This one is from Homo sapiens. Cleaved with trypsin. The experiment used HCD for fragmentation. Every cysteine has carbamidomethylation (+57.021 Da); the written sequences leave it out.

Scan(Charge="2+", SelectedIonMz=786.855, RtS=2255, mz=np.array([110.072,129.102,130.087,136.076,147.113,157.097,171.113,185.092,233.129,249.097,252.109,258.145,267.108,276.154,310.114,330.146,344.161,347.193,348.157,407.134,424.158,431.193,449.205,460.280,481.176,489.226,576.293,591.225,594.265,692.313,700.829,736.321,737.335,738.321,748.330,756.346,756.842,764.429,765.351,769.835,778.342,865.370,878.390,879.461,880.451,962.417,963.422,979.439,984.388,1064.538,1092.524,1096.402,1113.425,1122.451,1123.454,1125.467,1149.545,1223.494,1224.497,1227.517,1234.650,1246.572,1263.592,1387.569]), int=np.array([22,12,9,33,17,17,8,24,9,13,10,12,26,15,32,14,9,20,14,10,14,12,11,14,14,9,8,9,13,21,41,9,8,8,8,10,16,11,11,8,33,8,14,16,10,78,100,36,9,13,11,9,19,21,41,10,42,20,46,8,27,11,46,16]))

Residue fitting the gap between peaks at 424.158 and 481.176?
For a gap of 57.018, the match is glycine (G), with residue mass 57.021.

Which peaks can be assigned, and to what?
147.113 -> y_1; 276.154 -> y_2; 347.193 -> y_3; 460.280 -> y_4; 878.390 -> y_7; 979.439 -> y_8; 1092.524 -> y_9; 1149.545 -> y_10; 1263.592 -> y_11; 700.829 -> y_12++; 310.114 -> b_2; 424.158 -> b_3; 481.176 -> b_4; 594.265 -> b_5; 348.157 -> b_6++; 984.388 -> b_8; 1113.425 -> b_9; 129.102 -> y_1-H2O; 130.087 -> y_1-NH3; 258.145 -> y_2-H2O; 431.193 -> y_7-NH3++; 962.417 -> y_8-NH3; 1246.572 -> y_11-NH3; 692.313 -> y_12-NH3++; 407.134 -> b_3-NH3; 1096.402 -> b_9-NH3; 778.342 -> p-NH3++; 171.113 -> GL internal; 252.109 -> HN internal; 110.072 -> imm(H)

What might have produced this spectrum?
1. (carb)-EHNGLTCEELAEK [confident, 99%]

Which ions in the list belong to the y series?
y1, y2, y3, y4, y7, y8, y9, y10, y11 and y12.